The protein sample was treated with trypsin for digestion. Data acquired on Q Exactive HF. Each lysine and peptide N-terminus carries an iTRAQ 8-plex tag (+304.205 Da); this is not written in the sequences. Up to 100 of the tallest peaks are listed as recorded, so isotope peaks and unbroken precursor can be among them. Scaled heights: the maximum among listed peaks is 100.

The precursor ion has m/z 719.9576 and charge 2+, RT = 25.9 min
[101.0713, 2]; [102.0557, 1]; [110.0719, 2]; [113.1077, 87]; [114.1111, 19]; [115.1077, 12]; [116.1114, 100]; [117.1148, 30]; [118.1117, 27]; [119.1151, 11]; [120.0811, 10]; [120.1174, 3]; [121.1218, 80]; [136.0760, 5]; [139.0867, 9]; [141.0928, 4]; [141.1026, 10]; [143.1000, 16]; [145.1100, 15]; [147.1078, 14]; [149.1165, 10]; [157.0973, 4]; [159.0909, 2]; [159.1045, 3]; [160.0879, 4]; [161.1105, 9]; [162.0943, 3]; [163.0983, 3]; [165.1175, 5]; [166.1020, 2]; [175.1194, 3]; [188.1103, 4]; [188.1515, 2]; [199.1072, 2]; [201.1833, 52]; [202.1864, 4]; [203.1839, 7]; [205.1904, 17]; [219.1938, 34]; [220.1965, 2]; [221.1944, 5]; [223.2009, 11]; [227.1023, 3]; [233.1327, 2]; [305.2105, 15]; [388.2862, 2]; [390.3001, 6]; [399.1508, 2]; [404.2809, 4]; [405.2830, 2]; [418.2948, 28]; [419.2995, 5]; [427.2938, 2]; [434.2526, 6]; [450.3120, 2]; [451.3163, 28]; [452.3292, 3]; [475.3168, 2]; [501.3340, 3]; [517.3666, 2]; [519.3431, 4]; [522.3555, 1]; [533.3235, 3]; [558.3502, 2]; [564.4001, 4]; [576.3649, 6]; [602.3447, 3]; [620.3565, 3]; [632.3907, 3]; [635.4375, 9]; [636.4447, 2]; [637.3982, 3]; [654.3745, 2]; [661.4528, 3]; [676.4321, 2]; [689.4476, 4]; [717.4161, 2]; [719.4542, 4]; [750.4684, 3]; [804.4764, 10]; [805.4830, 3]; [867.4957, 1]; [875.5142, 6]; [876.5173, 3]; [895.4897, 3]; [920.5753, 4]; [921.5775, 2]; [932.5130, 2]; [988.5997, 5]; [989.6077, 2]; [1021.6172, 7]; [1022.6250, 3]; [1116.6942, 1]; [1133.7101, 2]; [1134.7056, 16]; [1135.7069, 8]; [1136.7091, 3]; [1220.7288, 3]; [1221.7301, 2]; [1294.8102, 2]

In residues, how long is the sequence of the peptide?
It has 8 residues.

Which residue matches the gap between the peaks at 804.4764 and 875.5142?
Gap 71.0378: alanine (A), residue mass 71.0371.

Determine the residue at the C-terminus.
Lysine (K).

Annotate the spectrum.
451.3163 y1
564.4001 y2
635.4375 y3
750.4684 y4
920.5753 y6
1021.6172 y7
418.2948 b1
519.3431 b2
576.3649 b3
689.4476 b4
804.4764 b5
875.5142 b6
988.5997 b7
501.3340 b2-H2O
558.3502 b3-H2O
390.3001 a1
661.4528 a4
305.2105 cleaved tag
113.1077 tag reporter
114.1111 tag reporter
115.1077 tag reporter
116.1114 tag reporter
117.1148 tag reporter
118.1117 tag reporter
119.1151 tag reporter
120.1174 tag reporter
121.1218 tag reporter
419.2995 b1 13C
636.4447 y3 13C
805.4830 b5 13C
876.5173 b6 13C
921.5775 y6 13C
989.6077 b7 13C
1022.6250 y7 13C

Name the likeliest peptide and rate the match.
LTGIDALK
ID confidence: 0.99

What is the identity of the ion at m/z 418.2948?
At m/z 418.2948 the ion is b1, which denotes the first residue (L), charge 1+.

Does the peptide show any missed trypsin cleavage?
Zero.

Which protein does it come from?
T-complex protein 1 subunit epsilon (A0A3Q1GZA4), residues 28 to 35; the same sequence is also encoded elsewhere (other genes: 1).